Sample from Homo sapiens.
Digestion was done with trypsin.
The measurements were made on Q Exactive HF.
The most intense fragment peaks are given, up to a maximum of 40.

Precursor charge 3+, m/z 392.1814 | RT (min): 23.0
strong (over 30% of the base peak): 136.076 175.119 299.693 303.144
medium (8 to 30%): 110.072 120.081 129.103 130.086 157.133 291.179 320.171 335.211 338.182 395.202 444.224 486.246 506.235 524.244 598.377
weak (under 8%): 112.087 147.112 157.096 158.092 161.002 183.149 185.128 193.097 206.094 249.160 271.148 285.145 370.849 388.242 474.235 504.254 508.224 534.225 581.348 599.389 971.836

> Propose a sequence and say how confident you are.
YRPSM[+15.9949]EGYR
Posterior probability: 99%
Close rivals: none

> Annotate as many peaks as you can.
175.119 is y(1); 338.182 is y(2); 395.202 is y(3); 524.244 is y(4); 506.235 is y(8)++; 320.171 is b(2); 504.254 is b(4); 158.092 is y(1)-NH3; 474.235 is y(8)-CH4SO++; 303.144 is b(2)-NH3; 486.246 is b(4)-H2O; 370.849 is prec-CH4SO+++; 112.087 is imm(R-NH3); 136.076 is imm(Y)

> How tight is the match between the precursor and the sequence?
Theoretical m/z = 392.1818, thus error = -1.1 ppm.

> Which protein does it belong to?
Catenin delta-1 (CTNND1, O60716), residues 241 to 249.